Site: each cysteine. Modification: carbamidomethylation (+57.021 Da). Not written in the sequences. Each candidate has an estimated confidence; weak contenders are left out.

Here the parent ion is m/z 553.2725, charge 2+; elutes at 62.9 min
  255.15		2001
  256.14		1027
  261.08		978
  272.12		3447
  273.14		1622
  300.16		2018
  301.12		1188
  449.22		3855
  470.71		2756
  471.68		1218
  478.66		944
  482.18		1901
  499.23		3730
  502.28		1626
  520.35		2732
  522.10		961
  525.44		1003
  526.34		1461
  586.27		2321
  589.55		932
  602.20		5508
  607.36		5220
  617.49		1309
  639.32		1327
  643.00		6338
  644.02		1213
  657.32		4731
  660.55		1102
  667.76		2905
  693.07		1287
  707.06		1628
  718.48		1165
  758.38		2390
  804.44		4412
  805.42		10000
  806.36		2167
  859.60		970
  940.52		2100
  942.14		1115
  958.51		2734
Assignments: {"449.22": "y4+", "520.35": "y5+ +A", "607.36": "y6+ +S", "499.23": "b5+", "586.27": "b6+ +S", "657.32": "b7+ +A", "758.38": "b8+ +T", "958.51": "b10+ +TV", "502.28": "y5-H2O+", "482.18": "b5-NH3+", "639.32": "b7-H2O+", "940.52": "b10-H2O+"}
Top hit: TSNPVSATTVE [very strong]
Modified residues: none
Molecular formula: C45H76N12O20
Matched intensity: 36%
Backbone bonds with an ion: 5 of 10
Species: Schizosaccharomyces pombe
Order taken from the database: T1-V5, T9-V10

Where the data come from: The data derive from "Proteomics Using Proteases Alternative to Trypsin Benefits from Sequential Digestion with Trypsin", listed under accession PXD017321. Species sampled: Schizosaccharomyces pombe OY26. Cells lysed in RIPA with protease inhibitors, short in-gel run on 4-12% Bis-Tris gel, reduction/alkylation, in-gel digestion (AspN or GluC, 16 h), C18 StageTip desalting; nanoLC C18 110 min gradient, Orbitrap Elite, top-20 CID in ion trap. Sample details: strain: oy26; material: whole cell lysate; extract: in-gel digest with GluC. Proteins were subjected to digestion with Glu-C. The fragmentation method was CID, and the measurements were made on LTQ Orbitrap Elite. The fragment scans are low resolution (about ±0.5 m/z).